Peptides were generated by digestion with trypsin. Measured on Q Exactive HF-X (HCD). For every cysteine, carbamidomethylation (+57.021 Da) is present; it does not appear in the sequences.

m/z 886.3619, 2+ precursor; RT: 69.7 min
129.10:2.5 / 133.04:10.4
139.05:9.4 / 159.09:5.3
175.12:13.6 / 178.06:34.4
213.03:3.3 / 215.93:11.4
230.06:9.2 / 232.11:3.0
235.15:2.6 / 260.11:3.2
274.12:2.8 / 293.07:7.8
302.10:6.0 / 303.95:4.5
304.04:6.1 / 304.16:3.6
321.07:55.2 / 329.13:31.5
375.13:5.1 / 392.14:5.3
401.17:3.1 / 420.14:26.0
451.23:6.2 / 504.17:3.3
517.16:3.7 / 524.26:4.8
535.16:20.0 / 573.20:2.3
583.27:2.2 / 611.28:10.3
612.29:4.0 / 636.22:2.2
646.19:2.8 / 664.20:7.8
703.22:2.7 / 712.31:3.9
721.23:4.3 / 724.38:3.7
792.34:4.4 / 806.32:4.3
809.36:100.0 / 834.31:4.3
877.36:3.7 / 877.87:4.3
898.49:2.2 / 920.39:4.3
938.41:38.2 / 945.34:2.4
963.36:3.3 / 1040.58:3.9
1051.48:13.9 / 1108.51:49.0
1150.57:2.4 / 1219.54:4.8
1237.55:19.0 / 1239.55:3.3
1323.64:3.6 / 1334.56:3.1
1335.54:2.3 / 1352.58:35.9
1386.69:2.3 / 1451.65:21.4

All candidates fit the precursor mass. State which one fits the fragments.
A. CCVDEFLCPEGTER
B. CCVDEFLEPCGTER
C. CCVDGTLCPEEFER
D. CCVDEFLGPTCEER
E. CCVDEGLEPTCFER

E, which is CCVDEGLEPTCFER. Ion matches (b and y): 10 for A, 10 for B, 10 for C, 10 for D and 18 for E.

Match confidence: high
Ions assigned: a1 133.04, y1 175.12, int. CV-CO 232.11, int. CV 260.11, a2 293.07, int. DEG 302.10, y2 304.16, b2 321.07, int. CVD 375.13, a3 392.14, int. VDEG 401.17, b3 420.14, y3 451.23, b4-H2O 517.16, b4 535.16, a5 636.22, b5 664.20, b6-H2O 703.22, y5 712.31, b6 721.23, y6-NH3 792.34, a7 806.32, y6 809.36, b7 834.31, p-H2O++ 877.36, y7-H2O 920.39, y7 938.41, b8 963.36, y8 1051.48, y9 1108.51, y10-H2O 1219.54, y10 1237.55, y11-H2O 1334.56, y11 1352.58, y12 1451.65